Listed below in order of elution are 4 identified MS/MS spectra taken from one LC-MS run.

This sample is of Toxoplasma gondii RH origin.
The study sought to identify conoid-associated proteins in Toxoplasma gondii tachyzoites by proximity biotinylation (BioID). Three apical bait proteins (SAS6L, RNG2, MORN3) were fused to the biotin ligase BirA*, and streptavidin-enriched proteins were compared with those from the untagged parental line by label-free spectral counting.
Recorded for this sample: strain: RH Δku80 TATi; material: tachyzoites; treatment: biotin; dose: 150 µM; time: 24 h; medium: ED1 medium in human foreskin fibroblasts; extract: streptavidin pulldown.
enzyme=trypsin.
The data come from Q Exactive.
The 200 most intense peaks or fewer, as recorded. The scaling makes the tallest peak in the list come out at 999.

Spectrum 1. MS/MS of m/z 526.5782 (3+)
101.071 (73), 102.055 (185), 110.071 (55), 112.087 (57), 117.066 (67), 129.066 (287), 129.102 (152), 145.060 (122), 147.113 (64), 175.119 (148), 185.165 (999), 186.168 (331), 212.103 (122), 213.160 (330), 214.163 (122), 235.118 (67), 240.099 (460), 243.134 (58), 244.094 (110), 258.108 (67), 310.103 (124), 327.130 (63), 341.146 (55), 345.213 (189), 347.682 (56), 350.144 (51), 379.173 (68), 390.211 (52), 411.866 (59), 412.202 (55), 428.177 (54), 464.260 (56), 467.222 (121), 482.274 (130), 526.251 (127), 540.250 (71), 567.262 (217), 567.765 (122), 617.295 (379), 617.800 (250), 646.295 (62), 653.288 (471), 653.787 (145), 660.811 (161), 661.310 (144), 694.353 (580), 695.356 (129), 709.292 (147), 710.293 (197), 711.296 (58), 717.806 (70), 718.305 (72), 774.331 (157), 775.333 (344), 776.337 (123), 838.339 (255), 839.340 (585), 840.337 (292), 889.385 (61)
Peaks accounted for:
  147.113 y1 +K
  345.213 y3 +PT
  482.274 y4 +H
  694.353 y6 +PD
  347.682 y6²⁺
  617.295 y12²⁺
  411.866 y12³⁺
  660.811 y13²⁺ +S
  258.108 b2 +EQ
  129.102 y1-H2O
  464.260 y4-H2O
  240.099 b2-H2O
  327.130 b3-H2O
  102.055 a1
  212.103 int. PGG
  244.094 int. GGE
  341.146 int. QPD
  350.144 int. PDH
  101.071 imm. Q
  110.071 imm. H
  412.202 y12³⁺ 13C
  617.800 y12²⁺ 13C
  661.310 y13²⁺ 13C
  695.356 y6 13C
Ranking: {"EQSPGGEAQPDHPTK": "99%"}
Species: Toxoplasma gondii

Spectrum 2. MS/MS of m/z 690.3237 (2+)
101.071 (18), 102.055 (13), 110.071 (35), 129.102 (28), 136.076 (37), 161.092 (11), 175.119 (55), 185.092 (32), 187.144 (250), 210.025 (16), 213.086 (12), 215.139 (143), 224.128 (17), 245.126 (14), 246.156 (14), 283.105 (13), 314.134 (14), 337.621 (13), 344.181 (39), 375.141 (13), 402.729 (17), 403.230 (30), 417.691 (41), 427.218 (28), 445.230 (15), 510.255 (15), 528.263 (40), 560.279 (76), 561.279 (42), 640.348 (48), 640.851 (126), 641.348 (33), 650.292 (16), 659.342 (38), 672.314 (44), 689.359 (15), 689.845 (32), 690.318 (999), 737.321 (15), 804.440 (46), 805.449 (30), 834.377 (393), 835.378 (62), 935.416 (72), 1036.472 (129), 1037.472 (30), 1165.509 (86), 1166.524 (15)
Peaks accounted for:
  175.119 y1 +R
  650.292 y5
  737.321 y6 +S
  834.377 y7 +P
  417.691 y7²⁺
  935.416 y8 +T
  1036.472 y9 +T
  1165.509 y10 +E
  215.139 b2 +TL
  344.181 b3 +E
  445.230 b4 +T
  427.218 b4-H2O
  528.263 b5-H2O
  187.144 a2
  185.092 int. PS
  102.055 imm. E
  835.378 y7 13C
  1037.472 y9 13C
Ranking: {"TLETTPSSEVC(cam)R": "99%"}

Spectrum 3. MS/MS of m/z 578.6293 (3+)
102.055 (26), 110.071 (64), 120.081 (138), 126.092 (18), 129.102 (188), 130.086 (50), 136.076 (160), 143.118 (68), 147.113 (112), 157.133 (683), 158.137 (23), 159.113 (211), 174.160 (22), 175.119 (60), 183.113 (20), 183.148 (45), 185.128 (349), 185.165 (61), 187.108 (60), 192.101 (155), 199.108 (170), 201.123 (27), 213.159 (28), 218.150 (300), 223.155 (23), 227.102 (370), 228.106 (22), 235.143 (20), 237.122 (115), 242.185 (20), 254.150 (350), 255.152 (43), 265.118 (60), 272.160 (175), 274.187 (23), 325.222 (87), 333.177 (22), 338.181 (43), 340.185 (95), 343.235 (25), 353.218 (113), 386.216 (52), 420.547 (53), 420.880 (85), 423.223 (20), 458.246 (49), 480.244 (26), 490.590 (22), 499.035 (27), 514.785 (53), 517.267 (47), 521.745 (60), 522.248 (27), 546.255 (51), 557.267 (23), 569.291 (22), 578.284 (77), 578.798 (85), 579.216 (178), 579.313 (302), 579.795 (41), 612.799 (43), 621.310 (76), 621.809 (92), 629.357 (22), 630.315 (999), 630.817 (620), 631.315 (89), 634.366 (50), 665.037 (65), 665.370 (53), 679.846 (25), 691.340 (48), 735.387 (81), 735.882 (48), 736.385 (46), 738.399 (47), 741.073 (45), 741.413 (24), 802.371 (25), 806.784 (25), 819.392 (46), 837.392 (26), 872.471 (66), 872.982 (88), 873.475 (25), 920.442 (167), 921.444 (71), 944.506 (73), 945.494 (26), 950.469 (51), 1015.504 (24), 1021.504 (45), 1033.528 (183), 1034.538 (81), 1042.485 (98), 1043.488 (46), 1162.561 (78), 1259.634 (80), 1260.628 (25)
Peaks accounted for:
  147.113 y1 +K
  837.392 y8
  950.469 y9 +L
  1021.504 y10 +A
  1259.634 y12 +TH
  630.315 y12²⁺
  735.387 y14²⁺ +PI
  490.590 y14³⁺
  265.118 b2 +YT
  621.809 b12²⁺
  129.102 y1-H2O
  130.086 y1-NH3
  242.185 y2-H2O
  343.235 y3-H2O
  819.392 y8-H2O
  621.310 y12-H2O²⁺
  612.799 b12-H2O²⁺
  237.122 a2
  110.071 imm. H
  136.076 imm. Y
  630.817 y12²⁺ 13C
  631.315 y12²⁺ 13C2
  735.882 y14²⁺ 13C
  736.385 y14²⁺ 13C2
  1260.628 y12 13C
Ranking: {"YTPITHALAC(cam)GGMTLK": "90%"}
Species: Toxoplasma gondii

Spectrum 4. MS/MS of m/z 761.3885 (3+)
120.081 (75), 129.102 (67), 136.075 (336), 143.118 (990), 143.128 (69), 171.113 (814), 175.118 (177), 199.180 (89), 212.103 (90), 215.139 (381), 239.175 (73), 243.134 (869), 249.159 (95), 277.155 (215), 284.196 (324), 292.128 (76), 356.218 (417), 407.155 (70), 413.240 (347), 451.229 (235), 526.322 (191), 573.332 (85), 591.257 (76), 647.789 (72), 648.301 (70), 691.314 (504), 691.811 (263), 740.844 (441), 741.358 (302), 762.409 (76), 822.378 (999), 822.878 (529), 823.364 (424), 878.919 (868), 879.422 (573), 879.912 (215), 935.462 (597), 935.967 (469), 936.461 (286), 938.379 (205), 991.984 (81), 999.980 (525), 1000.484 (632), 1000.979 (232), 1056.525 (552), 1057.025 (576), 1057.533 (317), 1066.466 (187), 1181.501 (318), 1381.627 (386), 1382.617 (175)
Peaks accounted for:
  175.118 y1 +R
  451.229 y3 +FE
  823.364 y6 +EQD
  938.379 y7 +D
  1066.466 y8 +K
  1181.501 y9 +D
  591.257 y9²⁺
  1381.627 y11 +SL
  691.314 y11²⁺
  740.844 y12²⁺ +V
  822.378 y13²⁺ +Y
  878.919 y14²⁺ +I
  935.462 y15²⁺ +I
  999.980 y16²⁺ +E
  1056.525 y17²⁺ +I
  171.113 b2 +AV
  284.196 b3 +I
  413.240 b4 +E
  526.322 b5 +I
  143.118 a2
  215.139 int. IE-CO
  243.134 int. IE
  249.159 int. IY-CO
  277.155 int. IY
  356.218 int. IEI
  120.081 imm. F
  136.075 imm. Y
  691.811 y11²⁺ 13C
  822.878 y13²⁺ 13C
  879.422 y14²⁺ 13C
  935.967 y15²⁺ 13C
  936.461 y15²⁺ 13C2
  1000.484 y16²⁺ 13C
  1000.979 y16²⁺ 13C2
  1057.025 y17²⁺ 13C
  1057.533 y17²⁺ 13C2
Ranking: {"AVIEIIYVSLDKDEQDFER": "99%"}
Species: Toxoplasma gondii